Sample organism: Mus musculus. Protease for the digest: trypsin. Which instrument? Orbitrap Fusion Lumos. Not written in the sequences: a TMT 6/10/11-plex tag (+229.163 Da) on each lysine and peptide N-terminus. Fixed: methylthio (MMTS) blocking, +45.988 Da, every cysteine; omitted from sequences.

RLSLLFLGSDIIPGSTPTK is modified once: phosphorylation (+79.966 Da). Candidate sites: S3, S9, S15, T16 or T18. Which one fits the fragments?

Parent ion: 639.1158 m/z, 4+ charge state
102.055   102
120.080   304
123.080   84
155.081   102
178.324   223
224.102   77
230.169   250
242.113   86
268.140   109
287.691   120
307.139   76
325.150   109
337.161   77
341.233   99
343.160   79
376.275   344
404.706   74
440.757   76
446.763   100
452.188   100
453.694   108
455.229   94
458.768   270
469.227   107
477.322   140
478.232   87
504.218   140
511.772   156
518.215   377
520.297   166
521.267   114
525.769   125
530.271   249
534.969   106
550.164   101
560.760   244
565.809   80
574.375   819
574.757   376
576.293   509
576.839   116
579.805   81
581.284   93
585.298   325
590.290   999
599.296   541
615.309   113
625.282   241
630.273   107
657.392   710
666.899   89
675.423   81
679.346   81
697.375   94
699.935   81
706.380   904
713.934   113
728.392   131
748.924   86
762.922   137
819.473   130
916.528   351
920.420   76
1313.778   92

S3 accounts for b5++ at 446.763, b6++ at 520.297 and b7++ at 576.839, which S9 cannot do. The evidence from y7++ at 458.768, b10++ at 706.380 and y7 at 916.528 fits S3 and not S15. Ion evidence (y7++ at 458.768, b10++ at 706.380 and y7 at 916.528) fits S3, not T16. The site turns out to be S3: RLS[Phospho]LLFLGSDIIPGSTPTK.

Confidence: near certain
Peak assignments: {"imm F": 120.08, "int PG": 155.08, "int PGS-H2O": 224.10, "tag ion": 230.17, "int PGS": 242.11, "y3++": 287.69, "b4-H3PO4++": 341.23, "int PGST": 343.16, "y1": 376.28, "b5++": 446.76, "y7++": 458.77, "y2": 477.32, "b6++": 520.30, "y3": 574.38, "b7++": 576.84, "b10-H3PO4++": 657.39, "y4": 675.42, "b10-H2O++": 697.38, "b10++": 706.38, "b11-H3PO4++": 713.93, "y13-H2O++": 748.92, "b11++": 762.92, "y6": 819.47, "y7": 916.53, "b10-H3PO4": 1313.78}